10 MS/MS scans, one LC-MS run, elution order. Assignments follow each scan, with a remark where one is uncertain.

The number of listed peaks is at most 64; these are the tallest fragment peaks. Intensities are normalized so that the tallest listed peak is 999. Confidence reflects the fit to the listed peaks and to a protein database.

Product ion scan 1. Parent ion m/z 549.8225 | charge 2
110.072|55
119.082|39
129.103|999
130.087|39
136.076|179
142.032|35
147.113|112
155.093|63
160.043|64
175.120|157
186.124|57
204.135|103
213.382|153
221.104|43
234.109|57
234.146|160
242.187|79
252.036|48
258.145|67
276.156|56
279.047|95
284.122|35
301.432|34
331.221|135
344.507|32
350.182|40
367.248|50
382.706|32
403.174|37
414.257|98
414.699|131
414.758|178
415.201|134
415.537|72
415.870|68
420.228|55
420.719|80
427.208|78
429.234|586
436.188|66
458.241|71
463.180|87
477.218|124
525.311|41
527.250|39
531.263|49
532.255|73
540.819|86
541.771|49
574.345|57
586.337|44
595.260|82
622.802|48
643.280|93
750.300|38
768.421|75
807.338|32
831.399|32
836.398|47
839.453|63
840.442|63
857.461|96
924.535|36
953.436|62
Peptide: LKPADKDRR [possible, 40%]
Fragment assignments: 175.120 [y1] | 242.187 [b2] | 331.221 [y2] | 420.228 [y7-H2O^2] | 420.719 [y7-NH3^2] | 429.234 [y7^2] | 527.250 [int PADKD] | 540.819 [precursor-H2O^2] | 574.345 [y4] | 768.421 [b7] | 839.453 [y7-H2O] | 840.442 [y7-NH3] | 857.461 [y7] | 924.535 [b8]

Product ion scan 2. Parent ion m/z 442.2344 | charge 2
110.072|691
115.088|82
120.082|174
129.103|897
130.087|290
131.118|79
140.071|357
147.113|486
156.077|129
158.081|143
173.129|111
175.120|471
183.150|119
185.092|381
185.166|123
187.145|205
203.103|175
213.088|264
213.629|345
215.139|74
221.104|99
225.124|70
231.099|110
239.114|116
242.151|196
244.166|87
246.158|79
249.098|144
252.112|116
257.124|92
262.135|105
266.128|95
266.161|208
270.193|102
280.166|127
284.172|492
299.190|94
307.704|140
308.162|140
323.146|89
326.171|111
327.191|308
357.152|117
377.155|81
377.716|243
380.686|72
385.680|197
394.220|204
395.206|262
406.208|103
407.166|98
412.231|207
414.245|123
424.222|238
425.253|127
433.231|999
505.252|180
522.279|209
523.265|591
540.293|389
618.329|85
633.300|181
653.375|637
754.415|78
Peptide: ETLQQHK [confident, 98%]
Precursor mass error: -1.9 ppm
Bond coverage: 6 of 6
Fragment assignments: 110.072 [imm. H] | 129.103 [y1-H2O] | 130.087 [y1-NH3] | 147.113 [y1] | 187.145 [int TL-CO] | 203.103 [a2] | 213.088 [b2-H2O] | 215.139 [int TL] | 231.099 [b2] | 242.151 [int LQ] | 257.124 [int QQ] | 262.135 [y4-NH3^2] | 266.128 [int QH] | 266.161 [y2-H2O] | 284.172 [y2] | 326.171 [b3-H2O] | 327.191 [y5^2] | 377.716 [y6^2] | 394.220 [y3-H2O] | 395.206 [y3-NH3] | 412.231 [y3] | 433.231 [precursor-H2O^2] | 522.279 [y4-H2O] | 523.265 [y4-NH3] | 540.293 [y4] | 653.375 [y5]

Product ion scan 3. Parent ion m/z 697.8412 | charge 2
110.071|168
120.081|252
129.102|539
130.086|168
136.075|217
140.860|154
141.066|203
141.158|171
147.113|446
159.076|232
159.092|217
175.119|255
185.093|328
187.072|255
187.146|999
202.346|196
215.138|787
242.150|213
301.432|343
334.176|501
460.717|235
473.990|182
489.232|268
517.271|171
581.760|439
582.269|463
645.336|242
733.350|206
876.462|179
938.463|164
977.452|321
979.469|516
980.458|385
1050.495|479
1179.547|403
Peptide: no peptide assigned

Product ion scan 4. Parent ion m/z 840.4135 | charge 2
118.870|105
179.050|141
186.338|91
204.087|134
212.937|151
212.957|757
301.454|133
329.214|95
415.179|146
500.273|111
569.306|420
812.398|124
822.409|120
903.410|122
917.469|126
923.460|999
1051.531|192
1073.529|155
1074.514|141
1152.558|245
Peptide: AVEDLTQPEQPPEAR [probable, 90%]
Precursor mass error: -2.2 ppm
Bond coverage: 5 of 14
Fragment assignments: 415.179 [b4] | 569.306 [y5] | 923.460 [y8] | 1051.531 [y9] | 1152.558 [y10]

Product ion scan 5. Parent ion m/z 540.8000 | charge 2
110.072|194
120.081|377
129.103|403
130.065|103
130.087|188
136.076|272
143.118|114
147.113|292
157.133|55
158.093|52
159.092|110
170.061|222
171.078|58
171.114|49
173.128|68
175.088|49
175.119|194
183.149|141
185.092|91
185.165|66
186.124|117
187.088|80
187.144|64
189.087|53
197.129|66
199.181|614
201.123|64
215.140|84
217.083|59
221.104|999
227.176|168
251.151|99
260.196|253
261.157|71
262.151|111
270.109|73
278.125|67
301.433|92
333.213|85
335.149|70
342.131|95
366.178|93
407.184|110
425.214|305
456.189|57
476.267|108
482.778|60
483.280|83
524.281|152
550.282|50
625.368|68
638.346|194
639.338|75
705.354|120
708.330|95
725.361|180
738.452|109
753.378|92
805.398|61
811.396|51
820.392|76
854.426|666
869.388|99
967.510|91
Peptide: IITDFSASVK [probable, 95%]
Precursor mass error: -0.8 ppm
Bond coverage: 6 of 9
Fragment assignments: 120.081 [imm. F] | 129.103 [y1-H2O] | 130.087 [y1-NH3] | 147.113 [y1] | 199.181 [a2] | 227.176 [b2] | 333.213 [y3] | 638.346 [y6] | 753.378 [y7] | 854.426 [y8] | 967.510 [y9]

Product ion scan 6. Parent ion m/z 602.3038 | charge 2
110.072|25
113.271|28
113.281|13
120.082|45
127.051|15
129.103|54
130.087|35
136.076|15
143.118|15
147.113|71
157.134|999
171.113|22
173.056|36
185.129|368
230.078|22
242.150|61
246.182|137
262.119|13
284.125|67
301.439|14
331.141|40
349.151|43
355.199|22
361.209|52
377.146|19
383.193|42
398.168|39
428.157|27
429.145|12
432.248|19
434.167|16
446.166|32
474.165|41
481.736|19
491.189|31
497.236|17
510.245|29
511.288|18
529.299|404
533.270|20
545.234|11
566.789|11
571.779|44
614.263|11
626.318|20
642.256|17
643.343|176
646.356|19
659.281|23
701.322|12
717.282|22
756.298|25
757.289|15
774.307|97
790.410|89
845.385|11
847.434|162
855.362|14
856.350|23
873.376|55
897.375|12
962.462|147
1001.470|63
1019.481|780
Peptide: no peptide assigned

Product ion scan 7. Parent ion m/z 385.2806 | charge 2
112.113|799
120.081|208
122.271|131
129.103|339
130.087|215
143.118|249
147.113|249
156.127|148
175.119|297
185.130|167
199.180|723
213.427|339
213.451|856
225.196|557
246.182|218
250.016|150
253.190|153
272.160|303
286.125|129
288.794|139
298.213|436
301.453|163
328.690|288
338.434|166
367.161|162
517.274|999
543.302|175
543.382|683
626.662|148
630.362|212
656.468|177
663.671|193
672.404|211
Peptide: no reliable match

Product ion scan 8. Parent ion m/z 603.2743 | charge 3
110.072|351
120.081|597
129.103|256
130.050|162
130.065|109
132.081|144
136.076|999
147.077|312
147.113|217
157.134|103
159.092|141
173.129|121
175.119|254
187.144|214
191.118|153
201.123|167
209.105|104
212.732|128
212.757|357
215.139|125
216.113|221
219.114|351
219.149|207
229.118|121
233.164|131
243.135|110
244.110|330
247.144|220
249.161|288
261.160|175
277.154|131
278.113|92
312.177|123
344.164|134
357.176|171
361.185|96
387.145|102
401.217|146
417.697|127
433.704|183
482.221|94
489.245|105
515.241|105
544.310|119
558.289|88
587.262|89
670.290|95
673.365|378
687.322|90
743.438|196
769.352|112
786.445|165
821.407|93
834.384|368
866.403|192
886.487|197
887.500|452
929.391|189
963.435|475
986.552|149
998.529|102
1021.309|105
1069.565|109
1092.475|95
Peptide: no peptide assigned

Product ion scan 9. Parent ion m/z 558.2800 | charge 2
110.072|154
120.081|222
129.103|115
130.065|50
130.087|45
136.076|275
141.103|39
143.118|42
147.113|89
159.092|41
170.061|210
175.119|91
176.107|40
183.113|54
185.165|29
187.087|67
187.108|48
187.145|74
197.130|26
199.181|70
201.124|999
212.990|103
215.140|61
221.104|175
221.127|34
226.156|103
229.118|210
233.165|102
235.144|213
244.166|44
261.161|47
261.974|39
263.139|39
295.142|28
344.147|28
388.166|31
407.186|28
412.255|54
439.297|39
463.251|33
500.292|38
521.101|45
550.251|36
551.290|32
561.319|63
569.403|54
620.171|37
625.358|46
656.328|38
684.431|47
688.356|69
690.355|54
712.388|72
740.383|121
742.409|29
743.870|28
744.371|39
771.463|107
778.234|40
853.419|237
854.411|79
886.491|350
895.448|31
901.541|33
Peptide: YVYESWLR [possible, 60%]
Fragment assignments: 136.076 [imm. Y] | 159.092 [imm. W] | 175.119 [y1] | 235.144 [a2] | 263.139 [b2] | 561.319 [y4] | 690.355 [y5] | 853.419 [y6]

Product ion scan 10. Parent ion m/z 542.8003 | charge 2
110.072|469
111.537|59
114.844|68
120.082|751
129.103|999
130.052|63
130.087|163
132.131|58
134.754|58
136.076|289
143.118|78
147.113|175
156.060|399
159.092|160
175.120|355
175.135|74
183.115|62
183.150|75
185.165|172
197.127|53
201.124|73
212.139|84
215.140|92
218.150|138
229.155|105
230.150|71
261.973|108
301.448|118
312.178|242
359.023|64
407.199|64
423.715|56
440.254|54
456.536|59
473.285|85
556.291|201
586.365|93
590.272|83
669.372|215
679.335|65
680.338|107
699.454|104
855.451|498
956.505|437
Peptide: KTWISFFR [probable, 95%]
Precursor mass error: -0.5 ppm
Bond coverage: 5 of 7
Fragment assignments: 120.082 [imm. F] | 159.092 [imm. W] | 175.120 [y1] | 212.139 [b2-H2O] | 230.150 [b2] | 556.291 [y4] | 669.372 [y5] | 855.451 [y6] | 956.505 [y7]

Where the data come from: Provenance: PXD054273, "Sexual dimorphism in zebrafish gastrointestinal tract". The sample analysed here came from Danio rerio. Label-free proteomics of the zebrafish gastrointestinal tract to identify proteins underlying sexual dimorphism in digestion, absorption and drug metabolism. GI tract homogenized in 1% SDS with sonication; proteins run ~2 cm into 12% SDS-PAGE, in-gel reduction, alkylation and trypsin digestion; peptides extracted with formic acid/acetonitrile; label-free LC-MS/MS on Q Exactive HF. Recorded for this sample: material: gastrointestinal tract. The digesting enzyme was trypsin. Instrument = Q Exactive HF; fragmentation = HCD.